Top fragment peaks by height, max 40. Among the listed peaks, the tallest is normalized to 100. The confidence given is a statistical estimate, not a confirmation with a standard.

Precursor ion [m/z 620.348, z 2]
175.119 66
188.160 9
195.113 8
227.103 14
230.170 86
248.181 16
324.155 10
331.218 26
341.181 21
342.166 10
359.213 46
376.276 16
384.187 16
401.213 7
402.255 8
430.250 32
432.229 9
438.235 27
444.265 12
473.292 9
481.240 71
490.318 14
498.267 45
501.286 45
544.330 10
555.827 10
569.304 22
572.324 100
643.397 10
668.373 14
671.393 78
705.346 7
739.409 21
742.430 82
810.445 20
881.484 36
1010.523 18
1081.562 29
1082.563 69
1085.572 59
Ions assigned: 175.119 [y1+] | 195.113 [int(PP)] | 227.103 [int(PE)] | 230.170 [intact tag] | 324.155 [int(PPE)] | 331.218 [a1+] | 359.213 [b1+] | 384.187 [y3-NH3+] | 401.213 [y3+] | 402.255 [a2+] | 430.250 [b2+] | 473.292 [a3+] | 481.240 [y4-NH3+] | 498.267 [y4+] | 501.286 [b3+] | 544.330 [a4+] | 569.304 [y5+] | 572.324 [b4+] | 643.397 [a5+] | 668.373 [y6+] | 671.393 [b5+] | 739.409 [y7+] | 742.430 [b6+] | 810.445 [y8+] | 881.484 [y9+]
Candidates, best first:
- [TMT6plex]-EAAAVAPPER [almost certain]
Calculated monoisotopic mass: 1238.6822 Da
Matched intensity: 73%
Source protein: Neurabin-2 (PPP1R9B, Q96SB3)
Location: 355-364
Species: Homo sapiens
Observed mass: 1238.681 Da
Stretches of unproven order: P8-E9

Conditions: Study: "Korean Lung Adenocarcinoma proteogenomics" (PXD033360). Origin (species): Homo sapiens. The protease used was trypsin. Instrument: Q Exactive; fragmentation: HCD.